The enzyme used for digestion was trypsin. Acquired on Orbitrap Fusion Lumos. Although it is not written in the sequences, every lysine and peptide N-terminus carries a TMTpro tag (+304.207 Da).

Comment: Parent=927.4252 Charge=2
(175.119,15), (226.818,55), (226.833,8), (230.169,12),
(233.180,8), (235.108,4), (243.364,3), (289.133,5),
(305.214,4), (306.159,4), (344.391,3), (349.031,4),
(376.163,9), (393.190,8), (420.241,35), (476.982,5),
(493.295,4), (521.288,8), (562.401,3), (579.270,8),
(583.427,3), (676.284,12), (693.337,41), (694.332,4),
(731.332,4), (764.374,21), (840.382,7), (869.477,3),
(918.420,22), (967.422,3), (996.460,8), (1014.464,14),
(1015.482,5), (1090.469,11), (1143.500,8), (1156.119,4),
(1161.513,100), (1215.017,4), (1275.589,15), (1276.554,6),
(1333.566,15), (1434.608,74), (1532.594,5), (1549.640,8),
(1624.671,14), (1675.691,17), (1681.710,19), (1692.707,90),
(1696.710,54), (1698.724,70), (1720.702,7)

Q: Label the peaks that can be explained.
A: {"175.12": "y1 +R", "306.16": "y2 +M", "393.19": "y3 +S", "579.27": "y4 +W", "840.38": "y6 +FN", "1090.47": "y8 +YS", "1161.51": "y9 +A", "1333.57": "y11 +GD", "1434.61": "y12 +T", "420.24": "b1 +D", "521.29": "b2 +T", "693.34": "b4 +GD", "764.37": "b5 +A", "1014.46": "b7 +YS", "1275.59": "b9 +FN", "289.13": "y2-NH3", "376.16": "y3-NH3", "676.28": "y5-NH3", "1143.50": "y9-H2O", "996.46": "b7-H2O", "493.30": "a2", "918.42": "precursor-H2O^2+", "235.11": "internal-AY", "305.21": "intact tag"}

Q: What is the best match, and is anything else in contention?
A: DTGDAYSFNWSMR
Probability correct: 0.99

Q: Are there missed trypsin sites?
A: No, none.

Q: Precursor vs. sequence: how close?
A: A theoretical m/z of 927.4260 puts the error at -0.9 ppm.

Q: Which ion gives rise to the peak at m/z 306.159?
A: m/z 306.159: y2, the last 2 residues (MR), charge 1+.